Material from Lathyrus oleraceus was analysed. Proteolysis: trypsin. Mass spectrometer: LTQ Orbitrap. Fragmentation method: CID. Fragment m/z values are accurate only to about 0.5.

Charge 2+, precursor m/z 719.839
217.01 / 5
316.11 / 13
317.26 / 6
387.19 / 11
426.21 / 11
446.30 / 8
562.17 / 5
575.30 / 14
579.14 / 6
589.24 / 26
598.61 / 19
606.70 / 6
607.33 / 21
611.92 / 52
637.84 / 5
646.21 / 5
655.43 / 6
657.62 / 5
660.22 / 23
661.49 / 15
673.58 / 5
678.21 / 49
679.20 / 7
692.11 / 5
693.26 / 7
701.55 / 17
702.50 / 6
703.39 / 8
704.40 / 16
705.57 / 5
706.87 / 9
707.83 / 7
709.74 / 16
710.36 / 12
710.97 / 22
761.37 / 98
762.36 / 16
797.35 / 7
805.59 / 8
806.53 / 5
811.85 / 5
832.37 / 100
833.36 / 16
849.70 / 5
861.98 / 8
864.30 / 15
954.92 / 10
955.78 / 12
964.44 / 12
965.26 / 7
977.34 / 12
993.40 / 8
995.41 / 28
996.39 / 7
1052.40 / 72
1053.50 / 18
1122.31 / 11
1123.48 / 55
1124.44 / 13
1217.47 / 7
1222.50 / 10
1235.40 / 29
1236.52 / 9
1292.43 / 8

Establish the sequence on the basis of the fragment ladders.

Converting the precursor at m/z 719.839 (2+) to neutral mass gives 1437.663 Da.

We read the y series from the C-terminus, starting from water plus a proton (19.018):
y ion 446.30: +427.28 = a stretch of undetermined residues
y ion 575.30: +129.00 = E
y ion 704.40: +129.10 = E
y ion 761.37: +56.97 = G
y ion 832.37: +71.00 = A
y ion 995.41: +163.04 = Y
y ion 1052.40: +56.99 = G
y ion 1123.48: +71.08 = A
y ion 1222.50: +99.02 = V
Delta mass, final y ion to intact peptide (MH+): 216.17 = a gap (could be C + L/I, or D + T, or E + S, in either order)

b series read N-terminus first; origin at a proton (1.007):
b2 217.01: +216.00 = a gap (could be C + L/I, or D + T, or E + S, in either order)
b3 316.11: +99.10 = V
b4 387.19: +71.08 = A
b6 607.33: +220.14 = a gap (could be G + Y, in either order)
b7 678.21: +70.88 = A
b ion 864.30: +186.09 = a gap (could be W, or A + D, or E + G, or S + V, in either order)
b ion 993.40: +129.10 = E
b ion 1122.31: +128.91 = E
b ion 1235.40: +113.09 = L/I
b ion 1292.43: +57.03 = G
Subtracting water and the last b ion from MH+: 128.23 = K/Q

So far the sequence reads (216.00 Da)VAGYAGEEELG(K/Q), with masses in place of the unread parts. Each L may be isoleucine.

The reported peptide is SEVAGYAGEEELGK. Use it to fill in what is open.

216.00: SE, 216.075 by calculation
Peptide mass: 1437.662 Da (calculated).

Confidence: 0.99
Fragment matches: 217.01 is b2, 316.11 is b3, 387.19 is b4, 426.21 is b5-18, 446.30 is y4, 562.17 is y11^2, 575.30 is y5, 579.14 is a6, 589.24 is b6-18, 607.33 is b6, 611.92 is y12^2, 660.22 is b7-18, 678.21 is b7, 679.20 is b7 isotope, 704.40 is y6, 705.57 is y6 isotope, 710.97 is p-18^2, 761.37 is y7, 762.36 is y7 isotope, 832.37 is y8, 833.36 is y8 isotope, 864.30 is b9, 977.34 is y9-18, 993.40 is b10, 995.41 is y9, 996.39 is y9 isotope, 1052.40 is y10, 1053.50 is y10 isotope, 1122.31 is b11, 1123.48 is y11, 1124.44 is y11 isotope, 1217.47 is b12-18, 1222.50 is y12, 1235.40 is b12, 1236.52 is b12 isotope, 1292.43 is b13